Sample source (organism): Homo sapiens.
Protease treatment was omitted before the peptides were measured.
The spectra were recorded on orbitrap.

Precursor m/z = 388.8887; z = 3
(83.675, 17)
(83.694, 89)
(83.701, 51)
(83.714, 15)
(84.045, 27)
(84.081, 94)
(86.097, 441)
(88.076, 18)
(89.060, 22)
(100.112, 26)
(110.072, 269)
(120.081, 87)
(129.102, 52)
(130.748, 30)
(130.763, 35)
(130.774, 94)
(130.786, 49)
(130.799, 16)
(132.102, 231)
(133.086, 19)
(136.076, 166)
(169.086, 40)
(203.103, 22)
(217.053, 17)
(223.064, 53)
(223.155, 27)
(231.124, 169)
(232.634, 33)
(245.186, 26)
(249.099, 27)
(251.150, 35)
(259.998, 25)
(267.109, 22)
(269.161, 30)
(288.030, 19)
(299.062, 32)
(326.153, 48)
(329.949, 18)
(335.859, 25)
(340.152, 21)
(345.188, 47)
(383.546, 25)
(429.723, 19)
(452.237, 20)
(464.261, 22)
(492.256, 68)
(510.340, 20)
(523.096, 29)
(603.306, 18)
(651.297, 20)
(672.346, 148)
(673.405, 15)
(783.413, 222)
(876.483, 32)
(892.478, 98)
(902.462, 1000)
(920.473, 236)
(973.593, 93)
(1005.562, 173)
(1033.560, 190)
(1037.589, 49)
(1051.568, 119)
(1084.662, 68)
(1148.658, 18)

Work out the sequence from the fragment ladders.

The precursor is at m/z 388.8887, its charge is 3+, and its neutral mass is 1163.644 Da.

y series, read from the C-terminus, starting from water plus a proton (19.018):
y1 132.102: +113.084 = L/I
y2 245.186: +113.084 = L/I
y4 510.340: +265.154 = a gap that could be H + K
y5 673.405: +163.065 = Y
From the final y ion to the whole peptide (MH+): 491.25 = an unread stretch

Reading the b ions from the N-terminus, with a proton (1.007) as the start:
b 345.188: +344.181 = an unread stretch
b 492.256: +147.068 = F
b 783.413: +291.157 = a gap that could be K + Y
b 920.473: +137.060 = H
b 1033.560: +113.087 = L/I
What remains between the final b ion and the whole peptide (MH+, less water)? 113.08 = L/I

The complement of y 510.340 lies 128.09 from b 783.413: K

Reading, N- to C-terminus: [344.181]FYKHLL (unresolved stretches are given as masses). Any L could be I.

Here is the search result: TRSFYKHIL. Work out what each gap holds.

TRS weighs 344.181, for the gap of 344.181.
Total: 1163.645 Da calculated, 1163.644 Da from the precursor.

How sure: 0.99
Peak assignments: 84.081 -> imm. K-17 | 86.097 -> imm. L/I | 110.072 -> imm. H | 120.081 -> imm. F | 132.102 -> y1 | 136.076 -> imm. Y | 223.155 -> internal-HI-28 | 245.186 -> y2 | 251.150 -> internal-HI | 345.188 -> b3 | 464.261 -> a4 | 492.256 -> b4 | 510.340 -> y4 | 673.405 -> y5 | 783.413 -> b6 | 892.478 -> a7 | 902.462 -> b7-18 | 920.473 -> b7 | 1005.562 -> a8 | 1033.560 -> b8